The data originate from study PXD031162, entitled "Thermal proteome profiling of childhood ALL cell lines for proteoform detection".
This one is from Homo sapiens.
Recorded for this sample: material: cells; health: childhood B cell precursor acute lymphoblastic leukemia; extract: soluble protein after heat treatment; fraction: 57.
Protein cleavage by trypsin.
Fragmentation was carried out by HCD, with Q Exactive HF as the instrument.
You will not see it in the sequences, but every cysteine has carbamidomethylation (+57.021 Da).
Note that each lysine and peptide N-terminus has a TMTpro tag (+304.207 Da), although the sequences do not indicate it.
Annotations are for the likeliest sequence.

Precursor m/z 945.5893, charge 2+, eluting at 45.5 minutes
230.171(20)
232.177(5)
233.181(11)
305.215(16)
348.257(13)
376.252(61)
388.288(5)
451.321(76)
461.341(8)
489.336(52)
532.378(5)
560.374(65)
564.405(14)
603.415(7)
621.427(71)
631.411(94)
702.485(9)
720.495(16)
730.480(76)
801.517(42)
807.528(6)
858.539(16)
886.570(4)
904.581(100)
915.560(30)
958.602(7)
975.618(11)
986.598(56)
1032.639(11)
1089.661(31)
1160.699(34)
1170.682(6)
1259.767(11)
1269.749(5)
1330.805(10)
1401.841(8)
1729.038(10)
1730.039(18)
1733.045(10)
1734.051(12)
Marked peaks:
ion	m/z
y1 +K	451.321
y2 +I	564.405
y3 +G	621.427
y4 +V	720.495
y5 +S	807.528
y6 +P	904.581
y7 +A	975.618
y8 +G	1032.639
y9 +G	1089.661
y10 +A	1160.699
y11 +V	1259.767
y12 +A	1330.805
y13 +A	1401.841
b1 +A	376.252
b2 +L	489.336
b3 +A	560.374
b4 +A	631.411
b5 +V	730.480
b6 +A	801.517
b7 +G	858.539
b8 +G	915.560
b9 +A	986.598
b11 +PS	1170.682
b12 +V	1269.749
y3-H2O	603.415
y4-H2O	702.485
y6-H2O	886.570
a1	348.257
a2	461.341
a3	532.378
a9	958.602
cleaved tag	305.215
Rank 1: ALAAVAGGAPSVGIK [0.99]
Molecular formula: C73[13C]14H150N18[15N]4O23
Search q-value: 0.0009
From protein: Proteasome subunit alpha type-2 (PSMA2, P25787)
Taxon: Homo sapiens
Cleavage: one end was not made by the enzyme